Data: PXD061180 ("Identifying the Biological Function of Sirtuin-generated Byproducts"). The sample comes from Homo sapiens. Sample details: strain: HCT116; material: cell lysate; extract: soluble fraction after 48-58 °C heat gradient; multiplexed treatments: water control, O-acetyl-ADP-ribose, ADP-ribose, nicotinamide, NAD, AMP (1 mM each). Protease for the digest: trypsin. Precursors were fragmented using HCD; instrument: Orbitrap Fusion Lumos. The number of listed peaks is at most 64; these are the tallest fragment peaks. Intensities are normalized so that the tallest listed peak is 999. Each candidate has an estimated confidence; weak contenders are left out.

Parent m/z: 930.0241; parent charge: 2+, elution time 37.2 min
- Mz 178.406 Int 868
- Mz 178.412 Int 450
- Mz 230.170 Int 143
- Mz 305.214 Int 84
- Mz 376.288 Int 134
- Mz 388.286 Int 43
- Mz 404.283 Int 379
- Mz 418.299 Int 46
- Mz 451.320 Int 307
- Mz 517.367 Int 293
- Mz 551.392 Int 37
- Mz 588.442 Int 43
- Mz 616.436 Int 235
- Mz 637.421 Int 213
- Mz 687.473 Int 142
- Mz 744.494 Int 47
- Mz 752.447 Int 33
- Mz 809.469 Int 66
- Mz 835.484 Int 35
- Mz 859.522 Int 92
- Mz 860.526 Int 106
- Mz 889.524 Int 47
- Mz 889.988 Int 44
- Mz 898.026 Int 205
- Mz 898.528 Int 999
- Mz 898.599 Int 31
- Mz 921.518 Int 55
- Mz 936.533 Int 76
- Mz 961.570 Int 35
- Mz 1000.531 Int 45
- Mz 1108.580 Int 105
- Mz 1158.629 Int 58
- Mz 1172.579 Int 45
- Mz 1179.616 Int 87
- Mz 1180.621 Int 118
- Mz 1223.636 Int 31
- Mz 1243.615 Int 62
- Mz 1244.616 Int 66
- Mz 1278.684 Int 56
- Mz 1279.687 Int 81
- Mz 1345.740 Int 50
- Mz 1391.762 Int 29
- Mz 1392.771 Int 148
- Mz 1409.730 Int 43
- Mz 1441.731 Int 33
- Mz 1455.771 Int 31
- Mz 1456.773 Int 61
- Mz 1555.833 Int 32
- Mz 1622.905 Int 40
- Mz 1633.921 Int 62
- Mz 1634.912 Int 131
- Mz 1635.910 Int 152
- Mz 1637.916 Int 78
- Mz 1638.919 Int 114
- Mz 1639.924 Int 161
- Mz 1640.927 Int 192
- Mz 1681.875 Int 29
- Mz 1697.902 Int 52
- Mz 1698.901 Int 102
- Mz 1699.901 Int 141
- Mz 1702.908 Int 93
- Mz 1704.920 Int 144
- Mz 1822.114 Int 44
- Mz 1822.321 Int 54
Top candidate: [TMTpro]-VLVAGDTM[Oxidation]DSVK[TMTpro] - 0.99
Modifications: a TMTpro tag on the N-terminus, oxidation on M8 and a TMTpro tag on K12 | Error: -1.6 ppm | Bonds covered: 9 of 11 | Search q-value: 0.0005 | Protein's organism: Homo sapiens | Measured neutral mass: 1858.034 Da | Order taken from the database: T7-M8, S10-V11
What each peak is: 305.214 (intact tag), 376.288 (a1), 404.283 (b1), 451.320 (y1), 517.367 (b2), 588.442 (a3), 616.436 (b3), 637.421 (y3), 687.473 (b4), 744.494 (b5), 752.447 (y4), 835.484 (y5-CH4SO), 859.522 (b6), 898.026 (precursor-CH4SO(2+)), 921.518 (precursor-NH3(2+)), 936.533 (y6-CH4SO), 1000.531 (y6), 1108.580 (y8-CH4SO), 1158.629 (b9-CH4SO), 1172.579 (y8), 1179.616 (y9-CH4SO), 1180.621 (y9-CH4SO M+1), 1243.615 (y9), 1244.616 (y9 M+1), 1278.684 (y10-CH4SO), 1279.687 (y10-CH4SO M+1), 1391.762 (y11-CH4SO), 1455.771 (y11)